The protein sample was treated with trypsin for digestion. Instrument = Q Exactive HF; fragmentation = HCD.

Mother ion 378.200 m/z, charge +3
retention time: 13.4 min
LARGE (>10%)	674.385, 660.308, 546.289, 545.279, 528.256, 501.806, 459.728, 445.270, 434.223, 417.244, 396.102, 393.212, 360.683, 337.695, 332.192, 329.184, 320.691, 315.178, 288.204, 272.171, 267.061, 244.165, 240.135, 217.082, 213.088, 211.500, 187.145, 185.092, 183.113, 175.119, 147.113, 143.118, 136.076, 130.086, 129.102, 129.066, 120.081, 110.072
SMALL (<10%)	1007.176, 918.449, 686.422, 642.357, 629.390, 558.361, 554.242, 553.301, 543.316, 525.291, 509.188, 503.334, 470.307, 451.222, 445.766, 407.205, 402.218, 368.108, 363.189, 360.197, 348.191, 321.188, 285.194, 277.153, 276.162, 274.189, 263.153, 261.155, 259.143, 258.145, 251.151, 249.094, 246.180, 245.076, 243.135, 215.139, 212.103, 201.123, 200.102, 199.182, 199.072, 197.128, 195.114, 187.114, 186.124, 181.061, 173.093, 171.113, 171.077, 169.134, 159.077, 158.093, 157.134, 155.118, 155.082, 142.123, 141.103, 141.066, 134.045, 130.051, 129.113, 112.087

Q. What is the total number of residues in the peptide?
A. Its length is 9 residues.

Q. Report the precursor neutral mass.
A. 1131.578 Da, which is the difference m/z − 1.00728 multiplied by 3.

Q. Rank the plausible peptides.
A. TIDEKEELR (0.99)

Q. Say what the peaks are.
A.
- y1, 175.119
- y2, 288.204
- y3, 417.244
- y4, 546.289
- y5, 674.385
- y5(2+), 337.695
- y6(2+), 402.218
- y7, 918.449
- y7(2+), 459.728
- b2, 215.139
- y1-NH3, 158.093
- y5-NH3(2+), 329.184
- y6-H2O(2+), 393.212
- y7-NH3(2+), 451.222
- b2-H2O, 197.128
- a2, 187.145
- imm(R-NH3), 112.087
- imm(R), 129.113

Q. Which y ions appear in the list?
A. y1, y2, y3, y4, y5, y6 and y7.

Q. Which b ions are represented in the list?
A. b2.

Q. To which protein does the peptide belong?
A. Ubiquitin-associated protein 1 (UBAP1, Q9NZ09), residues 173 to 181.

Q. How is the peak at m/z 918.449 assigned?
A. Peak m/z 918.449 -> y7: the last 7 residues (DEKEELR), charge 1+.